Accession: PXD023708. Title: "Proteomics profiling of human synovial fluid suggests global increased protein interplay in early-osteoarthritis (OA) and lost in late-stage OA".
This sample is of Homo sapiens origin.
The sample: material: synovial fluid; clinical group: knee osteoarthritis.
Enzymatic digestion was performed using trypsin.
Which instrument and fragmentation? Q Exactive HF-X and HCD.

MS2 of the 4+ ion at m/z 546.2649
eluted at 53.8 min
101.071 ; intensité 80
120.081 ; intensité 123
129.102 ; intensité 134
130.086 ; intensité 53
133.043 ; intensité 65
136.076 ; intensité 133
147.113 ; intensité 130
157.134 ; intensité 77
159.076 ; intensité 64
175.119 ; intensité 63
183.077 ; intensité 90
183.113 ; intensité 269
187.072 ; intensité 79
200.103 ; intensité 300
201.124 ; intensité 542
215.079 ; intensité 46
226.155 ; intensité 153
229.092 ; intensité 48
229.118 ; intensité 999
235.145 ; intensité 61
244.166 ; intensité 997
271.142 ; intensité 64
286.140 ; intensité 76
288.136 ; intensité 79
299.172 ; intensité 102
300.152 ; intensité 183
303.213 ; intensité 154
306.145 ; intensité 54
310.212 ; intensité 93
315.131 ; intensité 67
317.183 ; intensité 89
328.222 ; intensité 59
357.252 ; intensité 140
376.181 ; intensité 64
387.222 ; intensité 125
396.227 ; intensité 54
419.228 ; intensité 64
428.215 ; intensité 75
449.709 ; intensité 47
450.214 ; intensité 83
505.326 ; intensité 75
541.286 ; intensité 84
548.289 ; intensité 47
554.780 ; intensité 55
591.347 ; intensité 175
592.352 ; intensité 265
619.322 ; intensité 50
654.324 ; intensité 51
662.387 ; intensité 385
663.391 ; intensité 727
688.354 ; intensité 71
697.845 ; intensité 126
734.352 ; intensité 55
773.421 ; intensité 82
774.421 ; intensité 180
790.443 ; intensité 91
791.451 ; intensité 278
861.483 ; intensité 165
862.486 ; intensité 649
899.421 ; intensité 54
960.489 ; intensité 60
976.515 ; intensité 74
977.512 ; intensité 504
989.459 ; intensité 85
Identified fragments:
y1 +R 175.119
y2 +K 303.213
y8^2+ 554.780
y11^2+ +GAA 654.324
y12^2+ +S 697.845
immonium F 120.081
immonium C(cam) 133.043
Best match: TENC[+57.0215]AVLSGAANGK[+58.0055]WFDKR (0.35)
Precursor neutral mass: 2181.030 Da